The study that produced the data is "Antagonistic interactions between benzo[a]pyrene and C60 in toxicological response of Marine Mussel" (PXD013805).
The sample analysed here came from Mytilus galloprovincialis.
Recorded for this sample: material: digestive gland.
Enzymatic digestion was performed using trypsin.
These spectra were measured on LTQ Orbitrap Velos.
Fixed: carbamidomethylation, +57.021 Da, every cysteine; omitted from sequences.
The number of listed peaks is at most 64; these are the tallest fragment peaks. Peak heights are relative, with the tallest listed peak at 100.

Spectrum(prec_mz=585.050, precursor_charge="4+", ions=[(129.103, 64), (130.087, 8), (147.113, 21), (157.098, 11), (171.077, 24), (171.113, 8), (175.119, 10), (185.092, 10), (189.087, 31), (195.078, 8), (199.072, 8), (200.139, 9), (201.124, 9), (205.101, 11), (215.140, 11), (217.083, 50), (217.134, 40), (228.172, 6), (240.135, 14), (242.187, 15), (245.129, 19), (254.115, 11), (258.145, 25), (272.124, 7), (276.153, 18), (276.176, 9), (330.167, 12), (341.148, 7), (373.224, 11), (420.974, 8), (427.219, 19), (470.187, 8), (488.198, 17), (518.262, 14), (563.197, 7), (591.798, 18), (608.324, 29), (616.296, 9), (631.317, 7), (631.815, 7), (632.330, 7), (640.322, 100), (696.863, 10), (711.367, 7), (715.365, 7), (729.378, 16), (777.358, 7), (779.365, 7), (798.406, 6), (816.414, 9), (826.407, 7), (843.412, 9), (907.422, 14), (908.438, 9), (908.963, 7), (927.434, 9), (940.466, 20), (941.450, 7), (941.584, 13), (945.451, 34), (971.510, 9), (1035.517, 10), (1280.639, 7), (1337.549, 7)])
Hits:
1. TDLKPSSSELPFKQM[Oxidation]ENIEK [99%]
Mods: oxidation on M15
Cleavages seen: 14 of 19
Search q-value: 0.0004
Observed mass: 2336.171 Da
Peaks accounted for: 129.103 y1-18 | 130.087 y1-17 | 147.113 y1 | 157.098 int PS-28 | 185.092 int PS | 189.087 a2 | 199.072 b2-18 | 217.083 b2 | 217.134 int PF-28 | 242.187 int LK | 245.129 int PF | 254.115 int PSS-18 | 258.145 y2-18 | 272.124 int PSS | 276.153 y2 | 330.167 b3 | 373.224 int PFK | 427.219 y10^3 | 488.198 int PSSSE | 518.262 y8^2 | 591.798 y9^2 | 608.324 y10-64^2 | 631.317 y10-18^2 | 631.815 y10-17^2 | 632.330 y5 | 640.322 y10^2 | 696.863 y11^2 | 711.367 b7-18 | 715.365 y6-64 | 729.378 b7 | 777.358 int PFKQM[Oxidation]E | 779.365 y6 | 798.406 b8-18 | 816.414 b8 | 907.422 y7 | 927.434 b9-18 | 940.466 y16^2 | 945.451 b9 | 1035.517 y8